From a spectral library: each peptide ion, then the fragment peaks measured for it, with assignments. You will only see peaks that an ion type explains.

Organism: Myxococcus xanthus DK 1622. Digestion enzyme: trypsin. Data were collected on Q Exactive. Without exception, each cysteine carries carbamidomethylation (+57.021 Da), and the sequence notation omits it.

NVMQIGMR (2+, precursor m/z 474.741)
72.082 (int. 80) [imm(V)];
84.045 (int. 5) [imm(Q-17)];
86.097 (int. 50) [imm(L/I)];
87.056 (int. 6) [a1];
101.071 (int. 5) [imm(Q)];
104.053 (int. 14) [imm(M)];
112.087 (int. 2) [imm(R-17)];
143.118 (int. 10) [IG-28 internal];
158.092 (int. 5) [y1-17];
171.113 (int. 6) [IG internal];
175.119 (int. 19) [y1];
186.124 (int. 100) [a2];
214.119 (int. 27) [b2];
260.107 (int. 9) [MQ internal];
345.159 (int. 4) [b3];
346.155 (int. 1) [y3-17];
363.181 (int. 9) [y3];
587.295 (int. 4) [y5-17];
604.323 (int. 24) [y5];
718.343 (int. 4) [y6-17];
735.364 (int. 66) [y6]
How sure: highly likely, 95%